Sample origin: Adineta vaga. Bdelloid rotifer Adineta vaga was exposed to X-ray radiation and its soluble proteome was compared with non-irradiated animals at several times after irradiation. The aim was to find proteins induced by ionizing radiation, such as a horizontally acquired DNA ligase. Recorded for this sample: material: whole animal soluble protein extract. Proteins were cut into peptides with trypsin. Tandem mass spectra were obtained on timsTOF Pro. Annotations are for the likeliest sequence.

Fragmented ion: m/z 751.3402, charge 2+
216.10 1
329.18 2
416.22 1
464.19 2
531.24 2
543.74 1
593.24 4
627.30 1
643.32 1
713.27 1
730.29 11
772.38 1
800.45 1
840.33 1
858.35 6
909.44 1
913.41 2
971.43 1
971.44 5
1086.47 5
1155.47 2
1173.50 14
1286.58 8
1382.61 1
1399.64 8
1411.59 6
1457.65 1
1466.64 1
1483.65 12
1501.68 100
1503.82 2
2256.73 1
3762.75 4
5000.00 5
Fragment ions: {"y_3 +C[Carbamidomethyl]ER": 464.19, "y_4 +E": 593.24, "y_5 +H": 730.29, "y_6 +Q": 858.35, "y_7 +L": 971.43, "y_8 +D": 1086.47, "y_8++": 543.74, "y_9 +S": 1173.50, "y_10 +I": 1286.58, "b_2 +TN": 216.10, "b_3 +I": 329.18, "b_4 +S": 416.22, "b_5 +D": 531.24, "b_7 +LQ": 772.38, "b_8 +H": 909.44, "y_5-NH3": 713.27, "y_11-H2O": 1382.61, "b_6-NH3": 627.30, "prec": 1501.68}
Possible identities: {"TNISDLQHEC[Carbamidomethyl]ER": "99%"}
Modifications: carbamidomethylation on C10; Elemental formula: C59H96N20O24S; Theoretical neutral mass: 1500.6627 Da; Intensity explained: 76%; Bond coverage: 8 of 11; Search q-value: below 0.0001